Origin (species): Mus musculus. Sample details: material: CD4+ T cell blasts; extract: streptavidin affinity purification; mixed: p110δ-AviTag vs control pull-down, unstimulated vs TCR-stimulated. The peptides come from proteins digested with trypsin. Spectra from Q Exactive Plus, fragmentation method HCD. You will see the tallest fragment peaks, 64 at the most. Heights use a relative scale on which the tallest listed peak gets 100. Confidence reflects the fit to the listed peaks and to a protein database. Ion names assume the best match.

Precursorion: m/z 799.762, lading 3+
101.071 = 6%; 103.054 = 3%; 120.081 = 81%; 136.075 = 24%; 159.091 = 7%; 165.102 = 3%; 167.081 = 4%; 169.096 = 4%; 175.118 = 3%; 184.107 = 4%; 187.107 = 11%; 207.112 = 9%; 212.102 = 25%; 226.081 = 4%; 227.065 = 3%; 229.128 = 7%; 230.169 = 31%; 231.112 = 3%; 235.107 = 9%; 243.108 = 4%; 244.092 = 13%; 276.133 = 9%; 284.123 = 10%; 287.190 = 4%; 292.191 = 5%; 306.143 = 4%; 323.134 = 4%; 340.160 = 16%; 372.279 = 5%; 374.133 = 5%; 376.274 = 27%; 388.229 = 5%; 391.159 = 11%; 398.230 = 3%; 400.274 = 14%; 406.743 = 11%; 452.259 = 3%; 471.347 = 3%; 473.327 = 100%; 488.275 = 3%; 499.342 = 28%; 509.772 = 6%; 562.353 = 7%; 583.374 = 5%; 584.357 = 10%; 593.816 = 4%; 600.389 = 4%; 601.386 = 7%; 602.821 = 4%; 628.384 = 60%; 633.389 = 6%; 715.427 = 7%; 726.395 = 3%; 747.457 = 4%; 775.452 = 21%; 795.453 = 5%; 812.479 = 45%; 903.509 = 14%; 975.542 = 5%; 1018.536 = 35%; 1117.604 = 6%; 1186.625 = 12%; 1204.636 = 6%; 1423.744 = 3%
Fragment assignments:
y1	376.274
y2	473.327
y3	601.386
y4	715.427
y5	812.479
y5^2+	406.743
y6	975.542
y6^2+	488.275
b1	287.190
b2	400.274
b3	499.342
b4	628.384
b5	775.452
b6	903.509
b7	1018.536
b8	1117.604
b9	1204.636
y3-H2O	583.374
y3-NH3	584.357
y5-NH3	795.453
y5-NH3^2+	398.230
b9-H2O	1186.625
a2	372.279
a3	471.347
a4	600.389
a5	747.457
int(VS-H2O)	169.096
int(PN-CO)	184.107
int(VS)	187.107
int(SF-CO)	207.112
int(PN)	212.102
int(SF)	235.107
int(NQ)	243.108
int(QD)	244.092
int(FQ)	276.133
int(SFA)	306.143
int(PNQ)	340.160
int(FQD)	391.159
imm Q	101.071
imm F	120.081
imm Y	136.075
tag ion	230.169
Proposed sequence: [TMT6plex]-GLVEFQDVSFAYPNQPK[TMT6plex]
Reliability: 0.99
Formula: C106[13C]8H171N23[15N]2O31
Monoisotopic mass: 2396.2782 Da
Bonds covered: 15 of 16
Species: Mus musculus
Measured neutral mass: 2396.264 Da